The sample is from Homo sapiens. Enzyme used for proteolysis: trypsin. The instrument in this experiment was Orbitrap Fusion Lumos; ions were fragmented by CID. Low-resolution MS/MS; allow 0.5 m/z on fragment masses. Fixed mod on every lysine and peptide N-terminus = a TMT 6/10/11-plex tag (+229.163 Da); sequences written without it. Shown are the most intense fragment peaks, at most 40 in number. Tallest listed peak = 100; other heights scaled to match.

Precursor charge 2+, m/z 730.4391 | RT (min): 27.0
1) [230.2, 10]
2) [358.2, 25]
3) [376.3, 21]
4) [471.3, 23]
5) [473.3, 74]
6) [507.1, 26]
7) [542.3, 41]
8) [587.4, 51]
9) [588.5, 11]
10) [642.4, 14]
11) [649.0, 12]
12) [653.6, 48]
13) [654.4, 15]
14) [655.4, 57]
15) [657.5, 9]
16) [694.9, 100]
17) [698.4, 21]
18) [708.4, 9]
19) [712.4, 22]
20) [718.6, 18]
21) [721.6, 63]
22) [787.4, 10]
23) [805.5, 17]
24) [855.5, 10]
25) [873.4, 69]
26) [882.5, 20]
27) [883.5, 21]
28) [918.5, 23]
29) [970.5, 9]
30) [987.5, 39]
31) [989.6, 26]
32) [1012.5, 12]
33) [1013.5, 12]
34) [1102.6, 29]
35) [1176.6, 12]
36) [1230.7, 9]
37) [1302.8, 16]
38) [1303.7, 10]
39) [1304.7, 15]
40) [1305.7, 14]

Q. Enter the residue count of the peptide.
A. The peptide has 8 residues.

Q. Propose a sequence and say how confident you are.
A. QLALW[+31.9898]NPK, probable

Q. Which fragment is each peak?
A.
* 358.2 = b1
* 376.3 = y1
* 471.3 = b2
* 473.3 = y2
* 542.3 = b3
* 587.4 = y3
* 588.5 = y3 M+1
* 655.4 = b4
* 721.6 = prec-H2O(2+)
* 787.4 = y4-H2O
* 805.5 = y4
* 855.5 = b5-H2O
* 873.4 = b5
* 918.5 = y5
* 970.5 = b6-NH3
* 987.5 = b6
* 989.6 = y6
* 1102.6 = y7

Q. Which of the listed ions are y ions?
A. y1, y2, y3, y4, y5, y6 and y7.